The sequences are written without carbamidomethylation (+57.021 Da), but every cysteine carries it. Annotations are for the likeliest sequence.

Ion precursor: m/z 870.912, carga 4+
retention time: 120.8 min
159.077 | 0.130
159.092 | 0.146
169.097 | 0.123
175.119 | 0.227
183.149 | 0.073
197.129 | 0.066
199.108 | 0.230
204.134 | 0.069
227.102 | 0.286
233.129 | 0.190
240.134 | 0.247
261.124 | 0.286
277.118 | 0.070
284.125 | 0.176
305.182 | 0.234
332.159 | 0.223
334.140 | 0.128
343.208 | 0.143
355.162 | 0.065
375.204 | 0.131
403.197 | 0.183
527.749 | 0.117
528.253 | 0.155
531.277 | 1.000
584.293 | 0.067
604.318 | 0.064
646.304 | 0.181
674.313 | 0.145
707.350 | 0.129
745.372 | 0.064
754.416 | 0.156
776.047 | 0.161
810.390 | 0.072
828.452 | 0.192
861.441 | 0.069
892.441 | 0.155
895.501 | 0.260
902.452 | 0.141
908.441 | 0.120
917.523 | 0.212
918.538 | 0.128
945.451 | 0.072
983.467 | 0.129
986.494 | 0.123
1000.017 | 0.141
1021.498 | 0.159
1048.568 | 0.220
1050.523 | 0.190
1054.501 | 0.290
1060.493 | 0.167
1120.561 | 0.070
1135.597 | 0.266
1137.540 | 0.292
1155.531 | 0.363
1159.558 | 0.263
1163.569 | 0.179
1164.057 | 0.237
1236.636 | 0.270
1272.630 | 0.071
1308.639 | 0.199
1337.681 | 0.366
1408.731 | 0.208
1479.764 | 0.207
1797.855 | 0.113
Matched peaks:
y2: 204.134
y3: 305.182
y5: 531.277
y6: 646.304
y7: 745.372
y9: 945.451
y10: 1060.493
y11: 1159.558
y12: 1272.630
y17(2+): 908.441
y19(2+): 986.494
y21(2+): 1050.523
y23(2+): 1163.569
y23(3+): 776.047
b2: 159.077
b8: 707.350
b10: 983.467
b11: 1054.501
b11(2+): 527.749
b12: 1155.531
y17-H2O: 1797.855
b12-H2O: 1137.540
int PEG: 284.125
int PEGA: 355.162
b11(2+) iso1: 528.253
Putative peptide: TGGPISGHFEATPEGAGVSFATHIVDAEVDPETGK
Certainty: good
Modified residues: none; Bond coverage: 17 of 34; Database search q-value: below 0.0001; Species: Ruegeria pomeroyi

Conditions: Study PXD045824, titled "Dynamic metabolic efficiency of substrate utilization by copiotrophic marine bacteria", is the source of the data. Species listed for the study: Alteromonas macleodii and Ruegeria pomeroyi DSS-3. Conditions of this sample: strain: DSS-3; material: cells; medium: acetate. Digestion enzyme: trypsin. Spectrometer: Orbitrap Fusion.